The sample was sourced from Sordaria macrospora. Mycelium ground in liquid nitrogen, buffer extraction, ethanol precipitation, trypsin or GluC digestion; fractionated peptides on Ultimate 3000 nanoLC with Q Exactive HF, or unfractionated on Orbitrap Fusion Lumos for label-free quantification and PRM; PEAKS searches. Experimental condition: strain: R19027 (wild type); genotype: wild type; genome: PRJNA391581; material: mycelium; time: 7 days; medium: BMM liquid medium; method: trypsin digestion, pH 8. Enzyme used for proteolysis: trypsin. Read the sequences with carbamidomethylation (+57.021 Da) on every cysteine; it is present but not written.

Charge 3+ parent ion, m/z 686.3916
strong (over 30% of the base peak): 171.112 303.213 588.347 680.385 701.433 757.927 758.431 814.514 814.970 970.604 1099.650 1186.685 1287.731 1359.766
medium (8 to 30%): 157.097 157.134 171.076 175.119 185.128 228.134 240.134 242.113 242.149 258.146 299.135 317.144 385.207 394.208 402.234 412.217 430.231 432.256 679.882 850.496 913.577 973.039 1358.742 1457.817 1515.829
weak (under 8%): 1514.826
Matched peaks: 175.119 is y1 +R, 303.213 is y2 +K, 432.256 is y3 +E, 588.347 is y5 +GV, 701.433 is y6 +L, 814.514 is y7 +I, 913.577 is y8 +V, 970.604 is y9 +G, 1099.650 is y10 +E, 1186.685 is y11 +S, 1287.731 is y12 +T, 1358.742 is y13 +A, 679.882 is y13²⁺, 1457.817 is y14 +V, 1514.826 is y15 +G, 757.927 is y15²⁺, 171.112 is b2 +LG, 258.146 is b3 +S, 430.231 is b5 +TA, 240.134 is b3-H2O, 412.217 is b5-H2O, 402.234 is a5, 680.385 is precursor-H2O³⁺, 157.097 is int GV, 157.134 is int AI-CO, 185.128 is int AI, 228.134 is int GVA, 242.149 is int AIG, 317.144 is int GSTA
Proposed peptide: LGSTAIGVATSEGVILGVEKR
Conf.: almost certain, 99%
PTMs: none
Elemental formula: C89H157N25O30
Precursor mass error: +0.1 ppm
Cleavages seen: 17 of 20
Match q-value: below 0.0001
Source protein: Proteasome subunit alpha type (SMACR_01694, A0A8S9A458)
Protein positions: 33-53
Species: Sordaria macrospora
Measured neutral mass: 2056.153 Da